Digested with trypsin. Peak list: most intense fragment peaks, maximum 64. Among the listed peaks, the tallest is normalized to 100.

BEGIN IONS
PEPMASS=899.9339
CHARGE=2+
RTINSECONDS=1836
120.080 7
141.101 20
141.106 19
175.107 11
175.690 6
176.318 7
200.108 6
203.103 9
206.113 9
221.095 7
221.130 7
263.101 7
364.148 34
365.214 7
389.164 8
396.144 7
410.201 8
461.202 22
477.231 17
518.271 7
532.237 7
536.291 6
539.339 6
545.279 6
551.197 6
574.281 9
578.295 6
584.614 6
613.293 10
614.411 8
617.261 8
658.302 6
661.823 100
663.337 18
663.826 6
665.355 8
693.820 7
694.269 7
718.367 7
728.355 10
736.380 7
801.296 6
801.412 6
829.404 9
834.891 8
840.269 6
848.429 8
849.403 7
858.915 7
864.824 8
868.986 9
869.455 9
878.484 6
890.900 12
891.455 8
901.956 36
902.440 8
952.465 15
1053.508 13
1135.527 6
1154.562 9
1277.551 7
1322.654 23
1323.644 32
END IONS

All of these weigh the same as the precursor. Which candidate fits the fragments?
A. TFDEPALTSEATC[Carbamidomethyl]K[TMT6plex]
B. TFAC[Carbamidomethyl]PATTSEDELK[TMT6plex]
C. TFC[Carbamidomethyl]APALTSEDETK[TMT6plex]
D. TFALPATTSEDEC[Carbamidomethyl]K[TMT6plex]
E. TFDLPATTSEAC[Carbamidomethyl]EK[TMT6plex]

The answer is E. Matches among the b and y ions: 3 for A, 1 for B, 1 for C, 2 for D and 13 for E.

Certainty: firm
Matched peaks: 120.080: imm. F; 221.130: a2; 364.148: b3; 389.164: int TSEA; 477.231: b4; 574.281: b5; 613.293: y9^2; 661.823: y10^2; 665.355: y3; 718.367: y11^2; 728.355: b7-18; 736.380: y4; 829.404: b8-18; 849.403: y13^2; 952.465: y6; 1053.508: y7; 1154.562: y8; 1322.654: y10